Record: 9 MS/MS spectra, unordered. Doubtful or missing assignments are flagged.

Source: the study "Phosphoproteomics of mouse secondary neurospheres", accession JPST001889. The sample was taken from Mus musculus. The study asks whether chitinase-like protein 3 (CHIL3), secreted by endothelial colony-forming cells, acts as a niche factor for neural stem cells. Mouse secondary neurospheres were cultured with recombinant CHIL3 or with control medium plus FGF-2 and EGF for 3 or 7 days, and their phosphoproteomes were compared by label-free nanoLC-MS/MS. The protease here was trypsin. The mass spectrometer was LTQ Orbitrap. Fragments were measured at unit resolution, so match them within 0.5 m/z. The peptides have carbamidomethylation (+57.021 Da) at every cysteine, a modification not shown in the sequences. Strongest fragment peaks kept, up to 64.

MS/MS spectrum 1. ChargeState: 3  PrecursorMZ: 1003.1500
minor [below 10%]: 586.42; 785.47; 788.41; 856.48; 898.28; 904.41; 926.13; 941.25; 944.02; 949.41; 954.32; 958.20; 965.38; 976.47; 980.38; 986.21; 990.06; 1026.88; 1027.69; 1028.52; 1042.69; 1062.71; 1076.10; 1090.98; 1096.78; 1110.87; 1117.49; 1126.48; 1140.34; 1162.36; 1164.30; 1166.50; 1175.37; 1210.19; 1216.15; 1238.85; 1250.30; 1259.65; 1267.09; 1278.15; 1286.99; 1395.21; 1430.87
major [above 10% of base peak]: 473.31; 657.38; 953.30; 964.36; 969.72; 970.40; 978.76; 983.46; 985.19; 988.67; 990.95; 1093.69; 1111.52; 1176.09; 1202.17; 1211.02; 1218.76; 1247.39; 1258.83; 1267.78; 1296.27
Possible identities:
1. KS(ph)AEPLANTVLASETEEEGNAQALGPTAK isolated at M+1 (prob. 45%)
2. KSAEPLANTVLAS(ph)ETEEEGNAQALGPTAK isolated at M+1 (prob. 20%)
3. KSAEPLANT(ph)VLASETEEEGNAQALGPTAK isolated at M+1 (prob. 15%)
4. KSAEPLANTVLASET(ph)EEEGNAQALGPTAK isolated at M+1 (prob. 10%)
Too few site-determining ions to place the modification firmly.
Species: Mus musculus | Precursor neutral mass: 3006.428 Da (M+1 peak)
Fragment ions (top candidate): y5+ = 473.31, y6+ = 586.42, y7+ = 657.38, y8+ = 785.47, y9+ = 856.48, b17++ = 926.13, y19-H2O++ = 949.41, a9+ = 964.36, b20-H3PO4++ = 1026.88, y11+ = 1027.69, y11+ iso1 = 1028.52, b21-H3PO4++ = 1062.71, b20++ = 1076.10, b21++ = 1111.52, b22-H3PO4++ = 1126.48, b23-H3PO4++ = 1162.36, b22-H2O++ = 1166.50, b22++ = 1175.37, b23-H2O++ = 1202.17, b23++ = 1211.02, b24-H3PO4++ = 1218.76, b25-H3PO4++ or y25-H2O++ = 1247.39, b24-H2O++ = 1258.83, b24++ = 1267.78, b25++ = 1296.27, b27++ = 1395.21, b28++ or y28-H2O++ = 1430.87

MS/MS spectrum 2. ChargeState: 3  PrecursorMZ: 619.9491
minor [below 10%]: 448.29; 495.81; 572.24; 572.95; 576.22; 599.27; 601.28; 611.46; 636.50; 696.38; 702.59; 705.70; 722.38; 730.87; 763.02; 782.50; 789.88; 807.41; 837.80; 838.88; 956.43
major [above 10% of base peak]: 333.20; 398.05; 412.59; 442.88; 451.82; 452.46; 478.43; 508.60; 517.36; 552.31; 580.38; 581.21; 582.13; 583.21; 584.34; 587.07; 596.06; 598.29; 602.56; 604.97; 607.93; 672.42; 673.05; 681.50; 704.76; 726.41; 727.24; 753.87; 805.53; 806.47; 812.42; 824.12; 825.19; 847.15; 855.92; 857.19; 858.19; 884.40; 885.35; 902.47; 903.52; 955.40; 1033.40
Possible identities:
1. S(ph)QSLSLQMPTQQDWK isolated at M+1 (prob. 85%)
2. SQS(ph)LSLQMPTQQDWK isolated at M+1 (prob. 10%)
3. SQSLS(ph)LQMPTQQDWK isolated at M+1 (prob. 5%)
Too few site-determining ions to place the modification firmly.
Mods: phosphorylation on S1 | Chemical formula: C76H122N21O29PS | Calculated mass: 1855.8176 Da | Intensity explained: 58% | Species: Mus musculus | Precursor neutral mass: 1856.825 Da (M+1 peak)
Fragment ions (top candidate): y2+ = 333.20, b7++ = 412.59, y3+ = 448.29, y7++ = 451.82, b8++ = 478.43, y8++ = 517.36, y9-H2O++ = 572.24, y4+ = 576.22, y9++ = 581.21, b5+ = 583.21, parent-H3PO4+++ = 587.07, b6-H3PO4+ = 598.29, b6-H3PO4+ iso1 = 599.27, y11++ = 681.50, b6+ = 696.38, b7-H3PO4+ = 726.41, b7-H3PO4+ iso1 = 727.24, b13++ = 763.02, y6+ = 805.53, y6+ iso1 = 806.47, b7+ = 824.12, b7+ iso1 = 825.19, b14++ = 855.92, y7+ = 902.47, y7+ iso1 = 903.52, b8+ = 955.40, b8+ iso1 = 956.43, y8+ = 1033.40

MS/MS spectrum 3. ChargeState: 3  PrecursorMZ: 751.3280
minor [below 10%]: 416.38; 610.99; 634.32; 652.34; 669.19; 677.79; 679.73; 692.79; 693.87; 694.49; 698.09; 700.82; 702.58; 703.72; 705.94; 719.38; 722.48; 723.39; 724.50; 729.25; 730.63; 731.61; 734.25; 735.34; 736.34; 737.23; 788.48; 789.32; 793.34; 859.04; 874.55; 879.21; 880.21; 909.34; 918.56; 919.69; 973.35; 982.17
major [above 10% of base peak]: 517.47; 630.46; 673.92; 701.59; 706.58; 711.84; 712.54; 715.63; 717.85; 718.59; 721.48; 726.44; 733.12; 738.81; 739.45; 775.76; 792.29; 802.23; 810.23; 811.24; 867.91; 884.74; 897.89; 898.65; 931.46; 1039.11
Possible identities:
1. TGSS(ph)PNSVSSS(ph)PTNSAITQLR isolated at M+1 (prob. 40%)
2. TGSS(ph)PNSVSSSPT(ph)NSAITQLR isolated at M+1 (prob. 15%)
3. TGS(ph)SPNSVSSS(ph)PTNSAITQLR isolated at M+1 (prob. 10%)
4. TGSS(ph)PNSVSSSPTNS(ph)AITQLR isolated at M+1 (prob. 5%)
Too few site-determining ions to place the modification firmly.
Precursor neutral mass: 2250.962 Da (M+1 peak)
Fragment ions (top candidate): y3+ = 416.38, y4+ = 517.47, y5+ = 630.46, y11++ = 634.32, y12++ = 677.79, y6+ = 701.59, y6+ iso1 = 702.58, b8-H3PO4+ or y13-H2O++ = 712.54, parent-H3PO4+++ = 718.59, y13++ = 721.48, b15++ = 775.76, y7+ = 788.48, b8-H2O+ = 792.29, b8+ = 810.23, b8+ iso1 = 811.24, b17++ = 867.91, b18++ = 918.56, b20++ = 1039.11

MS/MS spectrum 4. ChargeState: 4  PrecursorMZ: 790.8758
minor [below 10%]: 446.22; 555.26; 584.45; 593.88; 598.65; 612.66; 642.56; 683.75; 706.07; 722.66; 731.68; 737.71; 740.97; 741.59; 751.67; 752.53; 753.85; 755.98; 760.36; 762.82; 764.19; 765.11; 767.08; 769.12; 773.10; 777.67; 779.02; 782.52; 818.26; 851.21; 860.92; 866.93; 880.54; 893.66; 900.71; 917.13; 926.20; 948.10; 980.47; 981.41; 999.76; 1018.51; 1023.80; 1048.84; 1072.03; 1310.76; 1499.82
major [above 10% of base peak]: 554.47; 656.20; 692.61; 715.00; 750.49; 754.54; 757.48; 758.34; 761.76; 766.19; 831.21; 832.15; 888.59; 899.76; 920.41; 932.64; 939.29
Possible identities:
1. YGGSVGSRSS(ph)PPATDPGPVPSSPSQEPPTKR isolated at M+1 (prob. 65%)
2. YGGSVGSRS(ph)SPPATDPGPVPSSPSQEPPTKR isolated at M+1 (prob. 10%)
3. YGGS(ph)VGSRSSPPATDPGPVPSSPSQEPPTKR isolated at M+1 (prob. 10%)
4. YGGSVGS(ph)RSSPPATDPGPVPSSPSQEPPTKR isolated at M+1 (prob. 10%)
Too few site-determining ions to place the modification firmly.
Species: Mus musculus | Precursor neutral mass: 3159.474 Da (M+1 peak)
Fragment ions (top candidate): b5-H2O+ = 446.22, y16+++ = 554.47, y12++ = 656.20, b14++ = 692.61, y21+++ = 715.00, b15-H2O++ = 741.59, b15++ = 750.49, y14++ = 753.85, parent-H3PO4++++ = 766.19, y15++ = 782.52, y16++ = 831.21, y17++ = 888.59, y26+++ = 899.76, b10-H3PO4+ = 920.41, y27+++ = 932.64, y18++ = 939.29, b10+ = 1018.51, y12+ = 1310.76

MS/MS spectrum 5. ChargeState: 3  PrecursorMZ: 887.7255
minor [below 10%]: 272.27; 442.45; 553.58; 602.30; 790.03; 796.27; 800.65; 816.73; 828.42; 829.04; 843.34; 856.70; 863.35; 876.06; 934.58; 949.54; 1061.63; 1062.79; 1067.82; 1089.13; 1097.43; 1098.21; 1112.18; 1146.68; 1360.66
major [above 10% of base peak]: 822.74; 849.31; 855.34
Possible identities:
1. ARVDHGAEIITQS(ph)PSRS(ph)SVAS(ph)PR (prob. 35%)
2. ARVDHGAEIITQS(ph)PSRSS(ph)VAS(ph)PR (prob. 20%)
3. ARVDHGAEIITQS(ph)PS(ph)RSSVAS(ph)PR (prob. 10%)
4. ARVDHGAEIITQS(ph)PSRS(ph)S(ph)VASPR (prob. 5%)
Too few site-determining ions to place the modification firmly.
Precursor neutral mass: 2660.155 Da
Fragment ions (top candidate): parent-H3PO4+++ = 855.34, b10+ = 1062.79, b20++ = 1112.18, b21-H3PO4++ or b11-NH3+ = 1146.68

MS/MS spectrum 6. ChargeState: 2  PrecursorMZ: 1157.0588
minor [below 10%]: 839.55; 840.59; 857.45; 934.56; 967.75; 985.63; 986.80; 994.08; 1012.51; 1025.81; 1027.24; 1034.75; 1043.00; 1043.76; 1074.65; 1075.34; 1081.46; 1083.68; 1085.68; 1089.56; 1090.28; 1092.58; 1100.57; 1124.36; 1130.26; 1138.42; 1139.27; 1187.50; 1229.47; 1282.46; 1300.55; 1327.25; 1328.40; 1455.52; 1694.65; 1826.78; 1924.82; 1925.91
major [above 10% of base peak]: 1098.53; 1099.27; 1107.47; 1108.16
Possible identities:
1. NLTSSS(ph)LNDISDKPEKDQLK isolated at M+1 (prob. 30%)
2. NLTSS(ph)SLNDISDKPEKDQLK isolated at M+1 (prob. 25%)
3. NLTS(ph)SSLNDISDKPEKDQLK isolated at M+1 (prob. 25%)
4. NLT(ph)SSSLNDISDKPEKDQLK isolated at M+1 (prob. 15%)
Too few site-determining ions to place the modification firmly.
Species: Mus musculus | Precursor neutral mass: 2312.103 Da (M+1 peak)
Fragment ions (top candidate): y7+ = 857.45, y8+ = 985.63, y8+ iso1 = 986.80, y19-H2O++ = 1090.28, y19++ = 1099.27, parent-H3PO4++ = 1107.47, b12-H3PO4+ = 1229.47, y11+ = 1300.55, b12+ = 1327.25, b12+ iso1 = 1328.40, b17-H3PO4+ = 1826.78

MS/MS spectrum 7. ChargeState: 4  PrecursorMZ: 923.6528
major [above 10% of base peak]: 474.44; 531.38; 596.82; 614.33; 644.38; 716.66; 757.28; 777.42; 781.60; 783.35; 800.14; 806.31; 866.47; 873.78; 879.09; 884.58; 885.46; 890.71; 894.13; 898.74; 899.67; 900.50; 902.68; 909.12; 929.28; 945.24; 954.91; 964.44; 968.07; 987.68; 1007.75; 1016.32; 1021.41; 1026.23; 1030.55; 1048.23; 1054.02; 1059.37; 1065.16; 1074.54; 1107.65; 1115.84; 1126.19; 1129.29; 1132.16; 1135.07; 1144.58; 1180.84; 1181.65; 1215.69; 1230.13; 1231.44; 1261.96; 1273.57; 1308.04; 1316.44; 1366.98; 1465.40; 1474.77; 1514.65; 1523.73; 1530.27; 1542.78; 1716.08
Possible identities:
1. ALENGEADEPS(ph)FSDPEDFVDDVSEEELLGDVLK isolated at M+2 (prob. 65%)
2. ALENGEADEPSFS(ph)DPEDFVDDVSEEELLGDVLK isolated at M+2 (prob. 25%)
Too few site-determining ions to place the modification firmly.
Species: Mus musculus | Precursor neutral mass: 3690.582 Da (M+2 peak)
Fragment ions (top candidate): y4+ = 474.44, y5+ = 531.38, b6+ = 614.33, y6+ = 644.38, y7+ = 757.28, b8-NH3+ = 783.35, b8+ = 800.14, parent-H3PO4++++ = 898.74, b9+ = 929.28, b19-H3PO4++ or b18++ = 1016.32, y18++ or b10+ = 1026.23, y19++ = 1074.54, y20++ = 1132.16, y10+ = 1144.58, b21++ or b22-H3PO4++ = 1180.84, b22++ = 1230.13, y11+ = 1231.44, b23++ = 1273.57, b27-H3PO4++ = 1474.77, b27-H2O++ or a14+ = 1514.65, b27++ = 1523.73, y14-H2O+ or b14+ = 1542.78, b31++ = 1716.08

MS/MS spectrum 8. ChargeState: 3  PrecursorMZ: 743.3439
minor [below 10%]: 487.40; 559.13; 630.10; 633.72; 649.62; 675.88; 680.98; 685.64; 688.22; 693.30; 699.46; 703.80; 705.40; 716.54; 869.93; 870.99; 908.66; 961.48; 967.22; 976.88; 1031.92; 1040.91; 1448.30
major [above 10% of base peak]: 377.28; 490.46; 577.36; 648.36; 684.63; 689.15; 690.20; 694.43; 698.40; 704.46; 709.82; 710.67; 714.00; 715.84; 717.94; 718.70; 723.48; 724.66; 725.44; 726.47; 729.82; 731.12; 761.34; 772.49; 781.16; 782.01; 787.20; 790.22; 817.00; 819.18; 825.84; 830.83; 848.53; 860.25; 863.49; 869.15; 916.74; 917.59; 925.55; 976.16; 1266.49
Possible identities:
1. GSPTGSS(ph)PNNASELSLASLTEK isolated at M+1 (prob. 55%)
2. GS(ph)PTGSSPNNASELSLASLTEK isolated at M+1 (prob. 25%)
3. GSPTGS(ph)SPNNASELSLASLTEK isolated at M+1 (prob. 5%)
Too few site-determining ions to place the modification firmly.
Species: Mus musculus | Precursor neutral mass: 2227.010 Da (M+1 peak)
Fragment ions (top candidate): y3+ = 377.28, b6+ = 487.40, y4+ = 490.46, y5+ = 577.36, b13++ = 633.72, y6+ = 648.36, y7+ = 761.34, b17-H2O++ = 817.00, b17++ = 825.84, y8+ = 848.53, y16++ = 870.99, b20++ = 976.88, b21++ = 1040.91, b13+ = 1266.49

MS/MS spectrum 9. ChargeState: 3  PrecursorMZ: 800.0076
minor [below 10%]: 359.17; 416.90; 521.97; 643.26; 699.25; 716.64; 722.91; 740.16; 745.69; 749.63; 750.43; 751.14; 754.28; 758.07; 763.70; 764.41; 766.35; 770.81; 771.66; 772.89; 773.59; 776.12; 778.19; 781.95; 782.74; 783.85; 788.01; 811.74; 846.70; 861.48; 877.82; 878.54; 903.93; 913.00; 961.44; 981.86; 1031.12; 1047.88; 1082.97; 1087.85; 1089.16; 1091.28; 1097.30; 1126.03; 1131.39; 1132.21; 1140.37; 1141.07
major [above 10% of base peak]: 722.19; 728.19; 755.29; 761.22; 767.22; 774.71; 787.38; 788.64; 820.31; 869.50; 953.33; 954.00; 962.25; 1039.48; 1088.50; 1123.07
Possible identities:
1. QRDLYRPLSS(ph)DDLDS(ph)VGDSV isolated at M+1 (prob. 40%)
2. QRDLYRPLS(ph)SDDLDS(ph)VGDSV isolated at M+1 (prob. 40%)
3. QRDLY(ph)RPLSSDDLDS(ph)VGDSV isolated at M+1 (prob. 10%)
Too few site-determining ions to place the modification firmly.
Species: Mus musculus | Precursor neutral mass: 2397.001 Da (M+1 peak)
Fragment ions (top candidate): y4-H2O+ = 359.17, b6++ = 416.90, b8++ = 521.97, y6+ = 643.26, b19-H3PO4+++ = 728.19, parent-H3PO4+++ = 767.22, b13-H3PO4++ = 771.66, b13++ = 820.31, y15++ = 861.48, b14++ = 877.82, b15++ = 961.44, b16-H3PO4++ = 962.25, b17++ = 1039.48, b18++ = 1097.30